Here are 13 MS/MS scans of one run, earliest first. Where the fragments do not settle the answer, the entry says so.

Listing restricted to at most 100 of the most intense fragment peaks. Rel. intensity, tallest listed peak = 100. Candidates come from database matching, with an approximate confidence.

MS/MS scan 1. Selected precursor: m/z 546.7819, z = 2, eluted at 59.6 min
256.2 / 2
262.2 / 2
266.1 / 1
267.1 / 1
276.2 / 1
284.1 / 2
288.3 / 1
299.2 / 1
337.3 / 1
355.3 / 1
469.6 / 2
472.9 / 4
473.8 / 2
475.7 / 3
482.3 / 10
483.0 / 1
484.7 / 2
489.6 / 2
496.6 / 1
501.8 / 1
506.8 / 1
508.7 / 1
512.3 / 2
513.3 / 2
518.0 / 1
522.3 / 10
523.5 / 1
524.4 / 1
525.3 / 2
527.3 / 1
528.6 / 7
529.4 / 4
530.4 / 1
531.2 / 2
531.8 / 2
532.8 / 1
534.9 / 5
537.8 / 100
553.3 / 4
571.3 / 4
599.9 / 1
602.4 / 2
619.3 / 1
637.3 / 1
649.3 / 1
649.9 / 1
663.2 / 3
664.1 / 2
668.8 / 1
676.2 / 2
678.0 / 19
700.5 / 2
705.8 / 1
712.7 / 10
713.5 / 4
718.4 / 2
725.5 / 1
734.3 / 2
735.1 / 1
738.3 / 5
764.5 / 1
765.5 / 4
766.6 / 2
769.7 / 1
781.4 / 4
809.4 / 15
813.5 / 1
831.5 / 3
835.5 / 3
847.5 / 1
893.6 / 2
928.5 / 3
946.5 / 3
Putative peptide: [+26.0157]-EKATDFIDK
Reliability: favoured, 75%
Close rivals: something else (outside chance, 25%)
Peak labels: 522.3 y4, 738.3 y6, 809.4 y7, 284.1 b2, 571.3 b5, 831.5 b7, 946.5 b8, 553.3 b5-H2O, 700.5 b6-H2O, 928.5 b8-H2O, 256.2 a2, 537.8 precursor-H2O++, 523.5 y4 13C

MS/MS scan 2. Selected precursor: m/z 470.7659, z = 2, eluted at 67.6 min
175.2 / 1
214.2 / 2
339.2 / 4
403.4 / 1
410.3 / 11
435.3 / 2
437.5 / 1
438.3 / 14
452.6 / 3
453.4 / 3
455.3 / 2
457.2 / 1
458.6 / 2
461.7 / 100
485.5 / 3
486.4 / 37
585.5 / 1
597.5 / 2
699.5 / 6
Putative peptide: QINVPGFR[+10.0083]
Reliability: favoured, 80%
Close rivals: something else (outside chance, 20%)
Peak labels: 486.4 y4, 699.5 y6, 455.3 b4, 339.2 b3-NH3, 438.3 b4-NH3, 461.7 precursor-H2O++

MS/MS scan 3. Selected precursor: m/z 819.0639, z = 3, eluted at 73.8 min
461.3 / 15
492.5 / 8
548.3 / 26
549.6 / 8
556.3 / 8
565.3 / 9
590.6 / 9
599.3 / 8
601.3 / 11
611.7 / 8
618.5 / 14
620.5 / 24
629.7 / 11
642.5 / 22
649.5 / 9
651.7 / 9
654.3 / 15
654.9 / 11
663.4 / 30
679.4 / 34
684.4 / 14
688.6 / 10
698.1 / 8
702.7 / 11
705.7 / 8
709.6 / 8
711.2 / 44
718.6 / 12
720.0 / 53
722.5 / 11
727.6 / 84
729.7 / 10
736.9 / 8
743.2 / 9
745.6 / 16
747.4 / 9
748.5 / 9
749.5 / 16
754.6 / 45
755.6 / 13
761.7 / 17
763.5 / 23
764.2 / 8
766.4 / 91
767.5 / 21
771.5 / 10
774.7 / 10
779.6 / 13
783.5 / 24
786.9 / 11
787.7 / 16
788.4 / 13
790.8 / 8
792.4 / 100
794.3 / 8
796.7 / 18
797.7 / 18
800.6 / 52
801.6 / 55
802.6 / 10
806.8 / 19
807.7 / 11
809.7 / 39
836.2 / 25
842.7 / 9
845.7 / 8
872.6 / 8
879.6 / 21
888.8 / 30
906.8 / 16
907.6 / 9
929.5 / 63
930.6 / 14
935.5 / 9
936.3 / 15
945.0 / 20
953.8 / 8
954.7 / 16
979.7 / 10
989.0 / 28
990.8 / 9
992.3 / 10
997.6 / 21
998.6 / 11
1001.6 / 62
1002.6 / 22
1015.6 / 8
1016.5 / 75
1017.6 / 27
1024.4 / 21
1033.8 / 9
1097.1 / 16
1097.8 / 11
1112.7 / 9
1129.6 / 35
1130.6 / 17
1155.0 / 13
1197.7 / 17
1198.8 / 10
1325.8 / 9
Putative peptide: KNTQGIETEPVQLSYSMSAQDK as its M+1 isotope
Reliability: probable, 85%
Close rivals: something else (outside chance, 15%)
Monoisotopic mass: 2453.1744 Da | Protein: Glucose-6-phosphate 1-dehydrogenase (zwf, A0A0H3KGM7) | Taxon: Staphylococcus aureus
Peak labels: 461.3 y4, 548.3 y5, 679.4 y6, 766.4 y7, 929.5 y8, 1016.5 y9, 1129.6 y10, 629.7 y11++, 727.6 y13++, 842.7 y15++, 992.3 y18++, 642.5 b6, 771.5 b7, 872.6 b8, 1001.6 b9, 1197.7 b11, 1325.8 b12, 663.4 b12++, 720.0 b13++, 763.5 b14++, 888.8 b16++, 997.6 b18++, 1097.1 b20++, 748.5 y7-H2O, 711.2 b13-H2O++, 754.6 b14-H2O++, 767.5 y7 13C, 930.6 y8 13C, 1002.6 b9 13C, 1017.6 y9 13C, 1130.6 y10 13C, 1198.8 b11 13C

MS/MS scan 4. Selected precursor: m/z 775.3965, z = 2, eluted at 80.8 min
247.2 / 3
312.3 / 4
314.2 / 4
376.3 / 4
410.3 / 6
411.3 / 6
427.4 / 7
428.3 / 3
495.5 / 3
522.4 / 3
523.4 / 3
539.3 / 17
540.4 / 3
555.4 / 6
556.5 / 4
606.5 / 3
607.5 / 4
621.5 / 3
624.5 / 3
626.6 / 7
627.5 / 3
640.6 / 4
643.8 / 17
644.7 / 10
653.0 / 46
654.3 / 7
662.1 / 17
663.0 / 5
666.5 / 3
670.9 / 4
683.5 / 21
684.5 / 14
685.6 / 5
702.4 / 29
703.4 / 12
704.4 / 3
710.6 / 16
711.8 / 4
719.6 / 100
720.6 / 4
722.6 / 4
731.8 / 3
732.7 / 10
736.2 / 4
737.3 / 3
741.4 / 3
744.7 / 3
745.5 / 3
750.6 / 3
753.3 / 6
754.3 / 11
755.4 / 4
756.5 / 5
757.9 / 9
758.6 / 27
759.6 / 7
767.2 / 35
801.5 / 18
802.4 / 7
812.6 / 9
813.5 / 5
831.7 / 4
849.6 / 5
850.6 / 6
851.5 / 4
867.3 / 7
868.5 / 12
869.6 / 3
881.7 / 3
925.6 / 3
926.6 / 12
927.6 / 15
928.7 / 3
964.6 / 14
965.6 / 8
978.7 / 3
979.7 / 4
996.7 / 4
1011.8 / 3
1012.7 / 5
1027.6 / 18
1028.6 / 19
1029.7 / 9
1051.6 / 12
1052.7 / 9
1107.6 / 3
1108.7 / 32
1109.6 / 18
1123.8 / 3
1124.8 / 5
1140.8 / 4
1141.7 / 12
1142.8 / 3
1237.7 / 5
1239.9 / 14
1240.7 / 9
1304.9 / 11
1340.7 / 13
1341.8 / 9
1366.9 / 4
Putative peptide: FVYLTNEGAQLER[+10.0083]
Reliability: secure, 99%
Monoisotopic mass: 1548.7812 Da | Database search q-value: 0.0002 | Protein: Serine--tRNA ligase (serS, A6QD48) | Taxon: Staphylococcus aureus
Peak labels: 314.2 y2, 427.4 y3, 555.4 y4, 626.6 y5, 683.5 y6, 812.6 y7, 926.6 y8, 1027.6 y9, 247.2 b2, 624.5 b5, 867.3 b7, 606.5 b5-H2O, 850.6 b7-NH3, 495.5 a4, 627.5 y5 13C, 813.5 y7 13C, 851.5 b7-NH3 13C

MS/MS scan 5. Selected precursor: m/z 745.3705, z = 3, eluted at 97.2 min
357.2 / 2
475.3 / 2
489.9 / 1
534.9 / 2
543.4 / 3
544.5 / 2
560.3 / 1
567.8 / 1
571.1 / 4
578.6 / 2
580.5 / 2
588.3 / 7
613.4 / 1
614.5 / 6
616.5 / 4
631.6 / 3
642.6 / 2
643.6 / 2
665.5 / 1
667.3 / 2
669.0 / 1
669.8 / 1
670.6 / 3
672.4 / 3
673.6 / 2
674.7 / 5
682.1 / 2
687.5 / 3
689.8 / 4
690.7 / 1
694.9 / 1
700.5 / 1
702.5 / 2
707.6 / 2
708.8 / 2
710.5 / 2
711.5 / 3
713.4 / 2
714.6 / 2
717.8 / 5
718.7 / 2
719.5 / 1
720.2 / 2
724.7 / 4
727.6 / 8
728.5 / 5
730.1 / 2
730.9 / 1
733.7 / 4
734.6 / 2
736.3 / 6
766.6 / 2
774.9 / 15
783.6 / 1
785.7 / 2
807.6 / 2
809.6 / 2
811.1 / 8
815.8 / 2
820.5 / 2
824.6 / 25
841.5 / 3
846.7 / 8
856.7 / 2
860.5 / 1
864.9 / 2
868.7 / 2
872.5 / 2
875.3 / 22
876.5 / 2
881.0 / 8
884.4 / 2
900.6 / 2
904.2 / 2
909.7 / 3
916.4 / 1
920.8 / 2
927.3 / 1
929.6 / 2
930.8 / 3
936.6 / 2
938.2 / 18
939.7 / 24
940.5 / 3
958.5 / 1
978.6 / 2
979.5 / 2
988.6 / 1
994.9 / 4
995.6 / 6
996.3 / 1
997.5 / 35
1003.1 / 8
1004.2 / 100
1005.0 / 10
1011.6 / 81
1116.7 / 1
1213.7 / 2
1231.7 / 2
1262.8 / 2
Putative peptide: [+57.0215]-GIEEGAELFYGGPGKPEGLEK
Reliability: favoured, 70%
Close rivals: something else (outside chance, 30%)
Peak labels: 672.4 y6, 1011.6 y10, 616.5 y12++, 811.1 y15++, 846.7 y16++, 875.3 y17++, 939.7 y18++, 1004.2 y19++, 543.4 b5, 614.5 b6

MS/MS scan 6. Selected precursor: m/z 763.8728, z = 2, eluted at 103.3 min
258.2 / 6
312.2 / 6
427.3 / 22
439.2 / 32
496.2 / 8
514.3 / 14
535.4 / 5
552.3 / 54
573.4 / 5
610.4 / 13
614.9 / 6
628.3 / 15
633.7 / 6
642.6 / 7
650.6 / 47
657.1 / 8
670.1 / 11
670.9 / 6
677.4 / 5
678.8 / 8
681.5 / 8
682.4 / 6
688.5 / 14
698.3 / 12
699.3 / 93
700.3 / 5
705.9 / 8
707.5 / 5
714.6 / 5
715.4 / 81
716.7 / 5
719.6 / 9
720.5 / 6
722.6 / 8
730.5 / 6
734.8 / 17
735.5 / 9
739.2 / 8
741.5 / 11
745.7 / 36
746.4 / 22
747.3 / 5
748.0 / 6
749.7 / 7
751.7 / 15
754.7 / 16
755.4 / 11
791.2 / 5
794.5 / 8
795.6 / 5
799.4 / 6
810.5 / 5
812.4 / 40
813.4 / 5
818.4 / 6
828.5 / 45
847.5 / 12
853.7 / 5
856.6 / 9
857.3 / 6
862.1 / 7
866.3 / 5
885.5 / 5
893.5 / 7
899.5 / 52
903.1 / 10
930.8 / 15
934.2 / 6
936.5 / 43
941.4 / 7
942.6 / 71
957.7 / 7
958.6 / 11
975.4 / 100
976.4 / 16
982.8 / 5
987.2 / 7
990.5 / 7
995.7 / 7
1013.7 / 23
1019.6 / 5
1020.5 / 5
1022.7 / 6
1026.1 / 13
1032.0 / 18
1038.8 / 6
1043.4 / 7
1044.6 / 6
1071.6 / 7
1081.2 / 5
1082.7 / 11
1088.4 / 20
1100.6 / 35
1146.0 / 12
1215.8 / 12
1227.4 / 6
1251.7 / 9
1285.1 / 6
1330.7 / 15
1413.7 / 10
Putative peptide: unassigned

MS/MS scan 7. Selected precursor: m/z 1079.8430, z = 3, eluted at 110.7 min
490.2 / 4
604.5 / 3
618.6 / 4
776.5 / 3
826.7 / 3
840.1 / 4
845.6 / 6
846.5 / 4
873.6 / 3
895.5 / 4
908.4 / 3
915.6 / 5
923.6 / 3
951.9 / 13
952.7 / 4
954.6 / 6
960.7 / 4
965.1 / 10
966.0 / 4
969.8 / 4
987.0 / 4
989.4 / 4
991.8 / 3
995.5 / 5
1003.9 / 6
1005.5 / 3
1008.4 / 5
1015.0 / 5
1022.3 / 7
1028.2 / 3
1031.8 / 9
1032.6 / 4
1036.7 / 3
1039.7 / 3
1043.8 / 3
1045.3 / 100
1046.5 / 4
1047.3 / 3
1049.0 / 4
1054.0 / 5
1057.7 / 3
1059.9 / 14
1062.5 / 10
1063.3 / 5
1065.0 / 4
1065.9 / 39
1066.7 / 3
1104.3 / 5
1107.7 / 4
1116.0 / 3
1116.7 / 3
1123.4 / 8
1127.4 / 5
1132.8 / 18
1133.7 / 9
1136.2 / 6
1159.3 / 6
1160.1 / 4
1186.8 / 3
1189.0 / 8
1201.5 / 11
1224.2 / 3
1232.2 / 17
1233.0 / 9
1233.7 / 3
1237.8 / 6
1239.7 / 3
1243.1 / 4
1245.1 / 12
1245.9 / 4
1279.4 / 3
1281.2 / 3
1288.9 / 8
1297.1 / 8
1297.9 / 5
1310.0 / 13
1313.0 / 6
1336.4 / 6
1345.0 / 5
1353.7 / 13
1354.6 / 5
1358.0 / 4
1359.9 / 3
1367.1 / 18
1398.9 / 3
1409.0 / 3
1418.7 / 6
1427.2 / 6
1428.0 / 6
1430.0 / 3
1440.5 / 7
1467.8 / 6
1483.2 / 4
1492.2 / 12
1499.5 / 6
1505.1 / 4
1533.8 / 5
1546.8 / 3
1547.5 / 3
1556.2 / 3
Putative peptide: [+26.0157]-TEEFNESMINDIKEGDKVTGEVQQVEDK
Reliability: outside chance, 35%
Close rivals: something else (favoured, 65%)
Peak labels: 618.6 y5, 1031.8 y9, 1359.9 y12, 1065.9 y19++, 776.5 b6, 1107.7 b9, 951.9 y17++ or y25+++, 1132.8 y10 or b20++

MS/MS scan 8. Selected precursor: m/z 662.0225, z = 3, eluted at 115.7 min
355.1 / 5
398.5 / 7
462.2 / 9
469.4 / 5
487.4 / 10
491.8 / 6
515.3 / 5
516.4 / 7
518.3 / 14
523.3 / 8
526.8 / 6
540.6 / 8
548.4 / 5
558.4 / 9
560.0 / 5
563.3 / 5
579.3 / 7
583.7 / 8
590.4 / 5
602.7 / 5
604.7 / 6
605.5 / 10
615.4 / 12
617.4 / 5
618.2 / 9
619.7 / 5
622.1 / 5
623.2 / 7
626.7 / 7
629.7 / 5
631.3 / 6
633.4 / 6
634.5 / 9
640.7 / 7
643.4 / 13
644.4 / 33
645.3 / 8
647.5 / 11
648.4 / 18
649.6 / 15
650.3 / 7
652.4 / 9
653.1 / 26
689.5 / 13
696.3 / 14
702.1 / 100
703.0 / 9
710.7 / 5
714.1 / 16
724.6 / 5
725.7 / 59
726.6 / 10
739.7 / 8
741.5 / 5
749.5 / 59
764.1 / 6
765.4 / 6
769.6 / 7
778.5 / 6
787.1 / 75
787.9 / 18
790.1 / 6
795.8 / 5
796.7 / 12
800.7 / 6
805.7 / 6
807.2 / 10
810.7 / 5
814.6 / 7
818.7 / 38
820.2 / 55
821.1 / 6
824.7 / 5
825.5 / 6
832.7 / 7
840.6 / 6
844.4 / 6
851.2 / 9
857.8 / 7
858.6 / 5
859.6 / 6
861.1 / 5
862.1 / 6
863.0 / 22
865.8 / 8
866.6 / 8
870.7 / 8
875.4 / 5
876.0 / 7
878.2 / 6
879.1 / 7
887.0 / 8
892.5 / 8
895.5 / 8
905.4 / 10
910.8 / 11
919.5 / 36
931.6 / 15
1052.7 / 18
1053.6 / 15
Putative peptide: [+26.0157]-AGNKGAEAAVSAIEMANLLK
Reliability: favoured, 80%
Close rivals: something else (outside chance, 20%)
Peak labels: 487.4 y4, 558.4 y5, 689.5 y6, 818.7 y7, 931.6 y8, 725.7 b8, 796.7 b9, 895.5 b10, 648.4 b14++, 714.1 b15++, 749.5 b16++, 863.0 b18++, 919.5 b19++, 910.8 b19-H2O++, 726.6 b8 13C

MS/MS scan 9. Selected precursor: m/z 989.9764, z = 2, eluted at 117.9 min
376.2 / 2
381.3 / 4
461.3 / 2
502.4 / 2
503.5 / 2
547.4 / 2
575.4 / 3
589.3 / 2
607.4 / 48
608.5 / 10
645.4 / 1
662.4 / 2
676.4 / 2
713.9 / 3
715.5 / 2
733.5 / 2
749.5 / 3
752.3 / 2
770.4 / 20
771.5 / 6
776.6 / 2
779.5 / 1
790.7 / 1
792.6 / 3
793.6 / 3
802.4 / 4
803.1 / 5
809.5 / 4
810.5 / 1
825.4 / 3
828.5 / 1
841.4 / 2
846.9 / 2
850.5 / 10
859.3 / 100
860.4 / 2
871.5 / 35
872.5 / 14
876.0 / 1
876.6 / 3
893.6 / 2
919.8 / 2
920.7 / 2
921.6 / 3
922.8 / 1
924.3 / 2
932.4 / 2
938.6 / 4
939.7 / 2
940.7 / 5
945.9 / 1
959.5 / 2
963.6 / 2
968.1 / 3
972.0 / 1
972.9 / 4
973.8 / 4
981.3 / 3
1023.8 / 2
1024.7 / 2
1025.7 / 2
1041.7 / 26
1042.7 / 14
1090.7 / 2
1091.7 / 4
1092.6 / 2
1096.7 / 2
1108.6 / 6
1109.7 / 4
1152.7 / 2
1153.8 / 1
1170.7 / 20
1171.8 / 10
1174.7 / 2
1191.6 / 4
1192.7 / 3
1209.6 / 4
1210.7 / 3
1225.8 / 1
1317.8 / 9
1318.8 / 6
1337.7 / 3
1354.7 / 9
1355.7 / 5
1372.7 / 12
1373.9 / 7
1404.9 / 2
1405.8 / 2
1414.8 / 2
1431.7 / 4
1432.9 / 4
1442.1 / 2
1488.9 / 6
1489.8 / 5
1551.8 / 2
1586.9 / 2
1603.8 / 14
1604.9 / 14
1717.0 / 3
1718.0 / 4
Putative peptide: VYLN[+0.9840]GNFEGITYPESFK
Reliability: favoured, 80%
Close rivals: VYLNGN[+0.9840]FEGITYPESFK (outside chance, 15%)
Same sequence; the site is what is uncertain.
Protein: 2,3,4,5-tetrahydropyridine-2,6-dicarboxylate N-acetyltransferase (dapH, A6QGU8) | Taxon: Staphylococcus aureus
Peak labels under the best match: 381.3 y3, 607.4 y5, 770.4 y6, 871.5 y7, 1041.7 y9, 1170.7 y10, 1317.8 y11, 1431.7 y12, 1488.9 y13, 1603.8 y14, 802.4 y14++, 1717.0 y15, 859.3 y15++, 662.4 b6, 809.5 b7, 938.6 b8, 1108.6 b10, 1209.6 b11, 1372.7 b12, 1586.9 y14-NH3, 1090.7 b10-H2O, 1091.7 b10-NH3, 1191.6 b11-H2O, 1354.7 b12-H2O, 608.5 y5 13C, 771.5 y6 13C, 810.5 b7 13C, 872.5 y7 13C, 939.7 b8 13C, 1042.7 y9 13C, 1092.6 b10-NH3 13C, 1109.7 b10 13C, 1171.8 y10 13C, 1210.7 b11 13C, 1318.8 y11 13C, 1373.9 b12 13C, 1432.9 y12 13C, 1489.8 y13 13C, 1604.9 y14 13C, 1718.0 y15 13C

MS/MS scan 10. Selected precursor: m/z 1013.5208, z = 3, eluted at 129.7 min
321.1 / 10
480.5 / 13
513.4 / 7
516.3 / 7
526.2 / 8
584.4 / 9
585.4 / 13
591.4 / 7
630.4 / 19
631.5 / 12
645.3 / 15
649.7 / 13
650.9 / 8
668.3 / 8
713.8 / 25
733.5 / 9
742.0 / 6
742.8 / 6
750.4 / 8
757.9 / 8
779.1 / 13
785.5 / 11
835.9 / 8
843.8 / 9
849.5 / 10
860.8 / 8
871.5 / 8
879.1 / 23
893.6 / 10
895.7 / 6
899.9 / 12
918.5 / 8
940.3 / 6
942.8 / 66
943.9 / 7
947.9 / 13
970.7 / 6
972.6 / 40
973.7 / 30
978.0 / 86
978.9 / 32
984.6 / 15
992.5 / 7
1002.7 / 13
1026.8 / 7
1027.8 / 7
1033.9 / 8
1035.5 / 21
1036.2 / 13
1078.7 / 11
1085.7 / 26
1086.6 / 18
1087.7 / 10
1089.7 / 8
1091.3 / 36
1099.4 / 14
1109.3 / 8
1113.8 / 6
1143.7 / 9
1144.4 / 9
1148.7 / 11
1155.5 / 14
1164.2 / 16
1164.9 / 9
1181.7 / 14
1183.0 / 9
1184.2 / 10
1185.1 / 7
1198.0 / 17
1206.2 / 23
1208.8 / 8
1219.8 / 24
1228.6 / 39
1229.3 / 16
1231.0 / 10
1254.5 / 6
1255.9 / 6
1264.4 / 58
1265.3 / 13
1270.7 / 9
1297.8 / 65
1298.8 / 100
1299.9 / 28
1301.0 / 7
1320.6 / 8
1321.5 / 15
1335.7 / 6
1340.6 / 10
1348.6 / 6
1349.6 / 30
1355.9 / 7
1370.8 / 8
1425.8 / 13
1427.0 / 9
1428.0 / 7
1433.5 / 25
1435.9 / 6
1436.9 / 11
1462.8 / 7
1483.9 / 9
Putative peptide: VDKGLAEEQN[+0.9840]GVQLMKPIDNLDNLLDR
Reliability: probable, 90%
Close rivals: VDKGLAEEQNGVQ[+0.9840]LMKPIDNLDNLLDR (outside chance, 5%)
Same sequence; the site is what is uncertain.
Monoisotopic mass: 3037.5390 Da | Protein: Fructose-bisphosphate aldolase class 1 (fda, A6QK93) | Taxon: Staphylococcus aureus
Peak labels under the best match: 630.4 y5, 972.6 y8, 1087.7 y9, 1297.8 y11, 649.7 y11++, 1425.8 y12, 779.1 y13++, 978.0 y17++, 1099.4 y19++, 1320.6 y23++, 513.4 b5, 584.4 b6, 970.7 b9, 1085.7 b10, 742.0 b14++, 871.5 b16++, 1091.3 b20++, 940.3 y16-H2O++, 899.9 y15++ or y24+++, 973.7 y8 13C, 1086.6 b10 13C, 1427.0 y12 13C

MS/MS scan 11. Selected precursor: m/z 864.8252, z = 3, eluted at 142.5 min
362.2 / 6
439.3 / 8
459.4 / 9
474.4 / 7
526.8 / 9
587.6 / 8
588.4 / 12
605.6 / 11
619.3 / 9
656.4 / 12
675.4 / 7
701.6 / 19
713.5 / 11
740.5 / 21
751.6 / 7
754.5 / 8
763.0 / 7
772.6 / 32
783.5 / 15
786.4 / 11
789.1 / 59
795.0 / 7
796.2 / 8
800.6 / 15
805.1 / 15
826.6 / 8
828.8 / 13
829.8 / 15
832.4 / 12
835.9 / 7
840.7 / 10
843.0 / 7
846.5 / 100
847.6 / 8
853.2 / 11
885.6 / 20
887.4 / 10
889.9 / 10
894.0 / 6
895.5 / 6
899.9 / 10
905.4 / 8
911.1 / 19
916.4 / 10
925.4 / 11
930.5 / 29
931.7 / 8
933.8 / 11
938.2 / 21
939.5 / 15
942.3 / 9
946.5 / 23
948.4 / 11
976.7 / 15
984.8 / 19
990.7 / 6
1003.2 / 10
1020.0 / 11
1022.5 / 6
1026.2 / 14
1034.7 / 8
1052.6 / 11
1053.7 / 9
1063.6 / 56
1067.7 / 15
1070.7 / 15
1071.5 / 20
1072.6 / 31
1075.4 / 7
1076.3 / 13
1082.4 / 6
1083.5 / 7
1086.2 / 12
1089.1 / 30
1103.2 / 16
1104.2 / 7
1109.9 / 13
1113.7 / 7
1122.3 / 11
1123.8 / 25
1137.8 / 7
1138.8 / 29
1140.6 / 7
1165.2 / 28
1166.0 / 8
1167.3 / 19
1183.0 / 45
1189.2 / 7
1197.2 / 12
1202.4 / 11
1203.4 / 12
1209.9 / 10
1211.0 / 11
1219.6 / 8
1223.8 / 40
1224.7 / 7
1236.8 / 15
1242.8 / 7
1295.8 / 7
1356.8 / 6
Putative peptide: [+57.0215]-KVVQDQIALAINEEVLALEAAGIK
Reliability: favoured, 65%
Close rivals: K[+57.0215]VVQDQIALAINEEVLALEAAGIK (outside chance, 5%); something else (outside chance, 30%)
Same sequence; the site is what is uncertain.
Peak labels under the best match: 459.4 y5, 588.4 y6, 701.6 y7, 772.6 y8, 885.6 y9, 984.8 y10, 1113.7 y11, 1242.8 y12, 1356.8 y13, 1123.8 b10, 1236.8 b11, 740.5 b13++, 805.1 b14++, 911.1 b16++, 1003.2 b18++, 1067.7 b19++, 1103.2 b20++, 1138.8 b21++, 1167.3 b22++, 1223.8 b23++, 754.5 y8-H2O, 1034.7 b9-H2O

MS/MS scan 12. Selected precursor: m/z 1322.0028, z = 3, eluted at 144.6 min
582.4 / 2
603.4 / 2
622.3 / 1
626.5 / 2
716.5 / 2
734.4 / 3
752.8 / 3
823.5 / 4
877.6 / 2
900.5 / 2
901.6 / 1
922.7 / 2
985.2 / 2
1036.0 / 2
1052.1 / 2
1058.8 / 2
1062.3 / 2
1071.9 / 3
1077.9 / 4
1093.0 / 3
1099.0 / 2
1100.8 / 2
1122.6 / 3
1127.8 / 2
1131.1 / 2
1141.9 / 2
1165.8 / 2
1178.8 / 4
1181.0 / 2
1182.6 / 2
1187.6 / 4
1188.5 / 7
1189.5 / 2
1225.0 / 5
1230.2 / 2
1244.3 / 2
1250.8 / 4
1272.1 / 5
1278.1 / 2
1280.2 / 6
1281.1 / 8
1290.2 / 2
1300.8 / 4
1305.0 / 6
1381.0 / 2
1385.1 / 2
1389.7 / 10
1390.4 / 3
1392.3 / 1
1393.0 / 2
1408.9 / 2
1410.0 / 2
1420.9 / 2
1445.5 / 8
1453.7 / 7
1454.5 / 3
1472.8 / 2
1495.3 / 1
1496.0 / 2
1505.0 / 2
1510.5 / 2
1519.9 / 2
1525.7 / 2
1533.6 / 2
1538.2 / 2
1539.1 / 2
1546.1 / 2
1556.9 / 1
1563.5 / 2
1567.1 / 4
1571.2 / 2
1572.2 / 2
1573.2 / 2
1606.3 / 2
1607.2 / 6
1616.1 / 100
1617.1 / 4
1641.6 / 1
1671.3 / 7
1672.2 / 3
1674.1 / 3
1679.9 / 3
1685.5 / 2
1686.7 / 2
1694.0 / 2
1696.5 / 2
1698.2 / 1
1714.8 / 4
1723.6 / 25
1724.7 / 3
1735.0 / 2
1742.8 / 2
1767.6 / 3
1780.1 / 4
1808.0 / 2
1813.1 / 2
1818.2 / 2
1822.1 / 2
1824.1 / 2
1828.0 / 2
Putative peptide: YELISQPNIQFAGQ[+0.9840]MTGVEGYVESAASGLVAGINLAHK
Reliability: uncertain, 45%
Close rivals: YELISQPNIQ[+0.9840]FAGQMTGVEGYVESAASGLVAGINLAHK (outside chance, 30%); YELISQPN[+0.9840]IQFAGQMTGVEGYVESAASGLVAGINLAHK (outside chance, 10%); something else (outside chance, 15%)
Same sequence; the site is what is uncertain.
Peak labels under the best match: 823.5 y8, 1250.8 y13, 1408.9 y15, 900.5 y18++, 1187.6 y24++, 1389.7 y28++, 1453.7 y29++, 1510.5 y30++, 1616.1 y32++, 1679.9 y33++, 1723.6 y34++, 1780.1 y35++, 1410.0 y15 13C

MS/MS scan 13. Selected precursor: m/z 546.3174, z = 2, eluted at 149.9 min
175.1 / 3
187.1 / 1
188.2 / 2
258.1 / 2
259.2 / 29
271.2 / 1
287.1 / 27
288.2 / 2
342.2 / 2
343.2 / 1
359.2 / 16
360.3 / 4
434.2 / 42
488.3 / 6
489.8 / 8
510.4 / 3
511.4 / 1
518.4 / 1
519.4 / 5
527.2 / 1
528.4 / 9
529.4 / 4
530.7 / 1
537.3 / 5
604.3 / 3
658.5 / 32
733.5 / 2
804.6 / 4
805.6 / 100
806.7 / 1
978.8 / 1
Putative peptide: unidentified

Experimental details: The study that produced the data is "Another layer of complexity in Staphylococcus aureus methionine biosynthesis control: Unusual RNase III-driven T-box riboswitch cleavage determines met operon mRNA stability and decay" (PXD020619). Organism: Staphylococcus aureus subsp. aureus str. Newman. Protein cleavage by trypsin. Dissociation method: CID. Fragments were measured at unit resolution, so match them within 0.5 m/z.